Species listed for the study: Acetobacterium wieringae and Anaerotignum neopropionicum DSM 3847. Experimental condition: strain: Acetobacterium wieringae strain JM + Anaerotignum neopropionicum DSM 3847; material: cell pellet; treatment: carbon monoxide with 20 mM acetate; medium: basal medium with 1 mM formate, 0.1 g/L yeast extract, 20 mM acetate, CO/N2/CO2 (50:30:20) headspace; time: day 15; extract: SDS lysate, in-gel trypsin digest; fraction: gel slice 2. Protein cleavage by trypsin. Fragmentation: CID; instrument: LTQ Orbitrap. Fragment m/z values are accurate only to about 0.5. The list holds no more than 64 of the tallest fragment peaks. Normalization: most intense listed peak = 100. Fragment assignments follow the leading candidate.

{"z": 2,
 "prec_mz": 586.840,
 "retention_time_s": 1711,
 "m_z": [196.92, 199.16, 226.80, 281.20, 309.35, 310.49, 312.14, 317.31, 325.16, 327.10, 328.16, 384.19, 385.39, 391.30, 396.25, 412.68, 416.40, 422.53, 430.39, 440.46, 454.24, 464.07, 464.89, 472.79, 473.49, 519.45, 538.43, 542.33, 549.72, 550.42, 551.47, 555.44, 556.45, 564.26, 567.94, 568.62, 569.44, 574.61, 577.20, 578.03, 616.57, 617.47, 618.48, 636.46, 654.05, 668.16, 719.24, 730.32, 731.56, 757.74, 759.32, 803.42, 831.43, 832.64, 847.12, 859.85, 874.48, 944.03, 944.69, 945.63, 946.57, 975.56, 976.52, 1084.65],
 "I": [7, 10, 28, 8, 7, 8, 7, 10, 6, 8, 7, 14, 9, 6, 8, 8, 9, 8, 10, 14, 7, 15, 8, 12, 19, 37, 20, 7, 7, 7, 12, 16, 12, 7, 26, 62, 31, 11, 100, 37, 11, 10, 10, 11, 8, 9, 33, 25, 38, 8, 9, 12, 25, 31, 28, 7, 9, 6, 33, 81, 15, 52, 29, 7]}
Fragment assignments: 519.45 (y5); 618.48 (y6); 719.24 (y7); 454.24 (b4); 555.44 (b5); 538.43 (b5-NH3); 636.46 (b6-H2O); 199.16 (a2)
Sequence: LLVQTVPGMSK [99%]
Theoretical neutral mass: 1171.6635 Da
Explained intensity: 12%
Cleavages seen: 3 of 10
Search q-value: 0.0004
Source protein: CoA-disulfide reductase (FXB42_04045, A0A5D0WTV7)
Residues: 59-69
Species: Acetobacterium wieringae
Neutral mass: 1171.665 Da